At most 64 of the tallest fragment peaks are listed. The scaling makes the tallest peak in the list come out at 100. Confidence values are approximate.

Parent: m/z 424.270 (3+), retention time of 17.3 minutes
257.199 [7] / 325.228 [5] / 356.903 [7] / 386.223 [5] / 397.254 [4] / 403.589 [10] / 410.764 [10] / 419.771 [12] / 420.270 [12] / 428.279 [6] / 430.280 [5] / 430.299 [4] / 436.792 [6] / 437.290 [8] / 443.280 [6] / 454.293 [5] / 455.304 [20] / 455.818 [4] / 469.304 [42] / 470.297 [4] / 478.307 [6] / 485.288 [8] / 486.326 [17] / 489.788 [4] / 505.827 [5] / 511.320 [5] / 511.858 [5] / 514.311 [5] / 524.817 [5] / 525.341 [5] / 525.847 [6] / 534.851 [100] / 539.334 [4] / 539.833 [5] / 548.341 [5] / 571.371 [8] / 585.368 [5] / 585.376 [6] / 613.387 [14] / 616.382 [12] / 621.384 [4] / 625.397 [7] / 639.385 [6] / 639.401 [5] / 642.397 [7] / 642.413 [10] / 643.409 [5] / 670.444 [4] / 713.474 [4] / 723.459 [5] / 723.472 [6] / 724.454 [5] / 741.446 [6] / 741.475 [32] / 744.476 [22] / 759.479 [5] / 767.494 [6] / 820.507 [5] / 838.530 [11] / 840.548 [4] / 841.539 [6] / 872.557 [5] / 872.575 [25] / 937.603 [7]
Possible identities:
#1 TTPVKKWKAVL, confident
PTMs: none; Molecular formula: C61H103N15O14; Monoisotopic mass: 1269.7809 Da; Intensity explained: 40%; Bond coverage: 7 of 10; Protein: Endoribonuclease LACTB2 (Lactb2, Q99KR3); Location: 278-288; Protein's organism: Mus musculus; Order not shown by the fragments: K8-L11
Annotated peaks:
y9(3+) 356.903
internal-WKA 386.223
y7-NH3(2+) 428.279
y4 430.299
y7(2+) 436.792
internal-KKW 443.280
internal-WKAV 485.288
y8(2+) 486.326
internal-KWKA 514.311
y9(2+) 534.851
internal-KKWK 571.371
y10(2+) 585.376
y5 616.382
internal-PVKKW 639.401
y6 744.476
internal-PVKKWK 767.494
y7 872.575

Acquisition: organism=Mus musculus. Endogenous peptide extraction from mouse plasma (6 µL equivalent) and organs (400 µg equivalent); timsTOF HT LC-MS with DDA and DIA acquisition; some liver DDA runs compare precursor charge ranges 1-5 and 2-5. Sample details: material: liver; extract: endogenous peptide extract. Sample preparation did not include digestion with a protease. These spectra were measured on timsTOF HT.